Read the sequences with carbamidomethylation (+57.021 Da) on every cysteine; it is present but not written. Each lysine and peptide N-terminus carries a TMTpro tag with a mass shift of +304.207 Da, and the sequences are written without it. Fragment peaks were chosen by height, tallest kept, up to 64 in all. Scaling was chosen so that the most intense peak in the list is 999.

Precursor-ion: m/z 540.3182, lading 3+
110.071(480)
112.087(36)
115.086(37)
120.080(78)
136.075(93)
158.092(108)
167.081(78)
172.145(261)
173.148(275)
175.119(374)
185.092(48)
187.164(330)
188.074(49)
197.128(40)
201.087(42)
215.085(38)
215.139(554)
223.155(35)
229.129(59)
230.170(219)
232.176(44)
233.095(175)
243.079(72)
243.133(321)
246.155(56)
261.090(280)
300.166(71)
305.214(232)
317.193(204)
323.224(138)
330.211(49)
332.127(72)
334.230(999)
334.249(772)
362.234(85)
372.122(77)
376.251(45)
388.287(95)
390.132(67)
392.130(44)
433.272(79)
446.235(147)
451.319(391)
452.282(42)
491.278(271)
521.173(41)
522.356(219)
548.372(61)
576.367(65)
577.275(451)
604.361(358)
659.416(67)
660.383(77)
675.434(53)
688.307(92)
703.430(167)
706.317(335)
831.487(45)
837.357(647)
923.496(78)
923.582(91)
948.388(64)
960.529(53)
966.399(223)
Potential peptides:
1. GELVQEHAK (prob. 99%)
Mods: only the fixed ones; Molecular formula: C59[13C]14H121N15[15N]4O21; Monoisotopic mass: 1617.9336 Da; Precursor mass error: -0.5 ppm; Explained intensity: 23%; Cleavages seen: 8 of 8; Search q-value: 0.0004; Source protein: Phosphatidate phosphatase LPIN1 (Lpin1, Q91ZP3); Position in protein: 859-867; Observed mass: 1617.933 Da; Order not shown by the fragments: none
Fragment annotation: immonium H = 110.071, cleaved tag = 305.214, y3++ = 330.211, b1+ = 362.234, y1+ = 451.319, b2+ = 491.278, y2+ = 522.356, a3+ = 576.367, b3+ = 604.361, y3+ = 659.416, a4+ = 675.434, b4+ = 703.430, b5+ = 831.487, b6+ = 960.529

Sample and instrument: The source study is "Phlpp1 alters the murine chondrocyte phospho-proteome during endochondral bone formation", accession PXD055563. organism=Mus musculus. Sample details: material: chondrocytes; extract: total protein (unenriched); fraction: 11. The proteins had been digested by trypsin. Acquired on Orbitrap Fusion Lumos.